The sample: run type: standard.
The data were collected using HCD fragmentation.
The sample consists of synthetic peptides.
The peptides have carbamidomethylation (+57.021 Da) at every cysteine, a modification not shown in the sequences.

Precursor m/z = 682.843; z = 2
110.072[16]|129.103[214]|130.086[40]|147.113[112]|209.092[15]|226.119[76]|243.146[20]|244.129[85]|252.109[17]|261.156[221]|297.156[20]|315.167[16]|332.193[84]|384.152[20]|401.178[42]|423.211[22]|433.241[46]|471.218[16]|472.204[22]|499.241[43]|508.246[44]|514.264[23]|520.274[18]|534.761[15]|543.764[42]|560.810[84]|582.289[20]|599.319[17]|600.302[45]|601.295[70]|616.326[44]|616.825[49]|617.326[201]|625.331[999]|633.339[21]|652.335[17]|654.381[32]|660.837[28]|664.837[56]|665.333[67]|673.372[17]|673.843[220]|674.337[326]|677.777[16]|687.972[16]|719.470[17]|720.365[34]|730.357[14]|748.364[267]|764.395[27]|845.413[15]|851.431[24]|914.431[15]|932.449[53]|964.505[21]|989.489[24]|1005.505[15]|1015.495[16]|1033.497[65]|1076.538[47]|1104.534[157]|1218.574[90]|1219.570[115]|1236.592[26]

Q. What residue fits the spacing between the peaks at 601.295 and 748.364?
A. The spacing comes out at 147.069. That corresponds to phenylalanine (F), residue mass 147.068.

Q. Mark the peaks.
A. 129.10 -> y1-H2O | 130.09 -> y1-NH3 | 147.11 -> y1 | 243.15 -> y2-H2O | 244.13 -> y2-NH3 | 261.16 -> y2 | 315.17 -> y3-NH3 | 332.19 -> y3 | 384.15 -> b3-NH3 | 401.18 -> b3 | 423.21 -> b7++ | 433.24 -> y4 | 471.22 -> PSTAN internal | 508.25 -> b9-H2O++ | 514.26 -> b4 | 520.27 -> y5 | 543.76 -> b10-H2O++ | 560.81 -> y10++ | 599.32 -> y6-H2O | 600.30 -> y6-NH3 | 601.30 -> b5 | 616.33 -> y11-H2O++ | 616.83 -> y11-H2O++ M+1 | 617.33 -> y6 | 625.33 -> y11++ | 673.84 -> prec-H2O++ | 674.34 -> prec-NH3++ | 720.37 -> a6 | 730.36 -> b6-H2O | 748.36 -> b6 | 764.40 -> y7 | 845.41 -> b7 | 851.43 -> y8 | 914.43 -> b8-H2O | 932.45 -> b8 | 964.51 -> y9 | 1005.51 -> a9 | 1015.50 -> b9-H2O | 1033.50 -> b9 | 1076.54 -> a10 | 1104.53 -> b10 | 1218.57 -> b11 | 1219.57 -> b11 M+1

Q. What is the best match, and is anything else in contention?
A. {"DERLSFPSTANK": 0.99}